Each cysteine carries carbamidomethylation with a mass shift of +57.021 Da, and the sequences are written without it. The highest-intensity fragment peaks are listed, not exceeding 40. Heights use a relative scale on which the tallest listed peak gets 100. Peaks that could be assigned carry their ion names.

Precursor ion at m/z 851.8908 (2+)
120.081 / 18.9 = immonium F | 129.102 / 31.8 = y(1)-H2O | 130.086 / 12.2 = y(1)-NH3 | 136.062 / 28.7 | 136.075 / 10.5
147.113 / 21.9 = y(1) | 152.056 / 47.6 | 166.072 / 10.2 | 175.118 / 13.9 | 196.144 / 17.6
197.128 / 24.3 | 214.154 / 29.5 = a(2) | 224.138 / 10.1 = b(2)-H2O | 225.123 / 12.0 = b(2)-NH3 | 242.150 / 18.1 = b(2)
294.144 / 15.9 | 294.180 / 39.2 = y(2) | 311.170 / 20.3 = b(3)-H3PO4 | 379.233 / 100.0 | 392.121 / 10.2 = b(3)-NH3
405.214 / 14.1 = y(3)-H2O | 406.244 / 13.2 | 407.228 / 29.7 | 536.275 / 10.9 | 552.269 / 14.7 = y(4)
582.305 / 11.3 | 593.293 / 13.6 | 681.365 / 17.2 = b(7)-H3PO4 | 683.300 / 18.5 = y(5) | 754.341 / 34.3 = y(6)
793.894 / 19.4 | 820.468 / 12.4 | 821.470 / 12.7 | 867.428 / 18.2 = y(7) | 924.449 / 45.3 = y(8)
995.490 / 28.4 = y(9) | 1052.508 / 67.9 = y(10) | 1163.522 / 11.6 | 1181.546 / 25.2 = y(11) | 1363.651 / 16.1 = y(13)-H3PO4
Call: QLS(+79.97)LEGAGLAMEEFK (prob. 0.99)
Chemical formula: C71H116N17O27PS
Monoisotopic mass: 1701.7685 Da
Protein: Synergin gamma (Synrg, Q5SV85)
Location: 742-756
Taxon: Mus musculus
Neutral mass: 1701.767 Da
Order not fixed by the main ion series: Q1-L2, S3-L4

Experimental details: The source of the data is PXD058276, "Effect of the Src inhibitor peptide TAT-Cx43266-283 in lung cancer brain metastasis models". The biological source of the sample is Mus musculus. The sample: extract: phosphopeptides (titanium dioxide enrichment). Cleaved with trypsin. Mass spectrometer used: Q Exactive.